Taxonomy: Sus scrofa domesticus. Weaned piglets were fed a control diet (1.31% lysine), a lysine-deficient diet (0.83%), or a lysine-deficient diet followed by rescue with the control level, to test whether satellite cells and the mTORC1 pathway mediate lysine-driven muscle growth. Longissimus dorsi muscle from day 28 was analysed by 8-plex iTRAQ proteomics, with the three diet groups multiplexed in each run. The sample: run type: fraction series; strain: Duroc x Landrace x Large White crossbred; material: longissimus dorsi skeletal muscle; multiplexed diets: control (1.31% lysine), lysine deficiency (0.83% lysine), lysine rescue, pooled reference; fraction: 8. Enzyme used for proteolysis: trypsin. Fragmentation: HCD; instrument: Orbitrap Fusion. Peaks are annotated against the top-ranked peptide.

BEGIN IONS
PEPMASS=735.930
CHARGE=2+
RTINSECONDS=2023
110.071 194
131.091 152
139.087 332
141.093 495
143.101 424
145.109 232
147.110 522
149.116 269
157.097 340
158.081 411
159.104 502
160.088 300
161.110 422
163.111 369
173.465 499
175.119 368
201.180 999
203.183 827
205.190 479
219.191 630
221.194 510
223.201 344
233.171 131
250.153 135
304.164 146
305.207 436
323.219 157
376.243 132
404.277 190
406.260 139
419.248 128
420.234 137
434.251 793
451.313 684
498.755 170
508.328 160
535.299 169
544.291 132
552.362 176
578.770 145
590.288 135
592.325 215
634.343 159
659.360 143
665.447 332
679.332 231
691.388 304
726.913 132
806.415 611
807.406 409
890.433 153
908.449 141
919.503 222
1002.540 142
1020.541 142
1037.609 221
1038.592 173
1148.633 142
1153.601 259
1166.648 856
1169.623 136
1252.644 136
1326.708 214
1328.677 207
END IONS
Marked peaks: {"406.260": "a1", "434.251": "b1", "451.313": "y1", "535.299": "b2", "552.362": "y2", "592.325": "b3", "665.447": "y3", "691.388": "b4", "806.415": "b5", "919.503": "b6", "1002.540": "b7-H2O", "1020.541": "b7", "1037.609": "y7"}
Assignment: [iTRAQ8plex]-ETGVDLTK[iTRAQ8plex] (confidence 99%)
Elemental formula: C50[13C]14H111N15[15N]2O21
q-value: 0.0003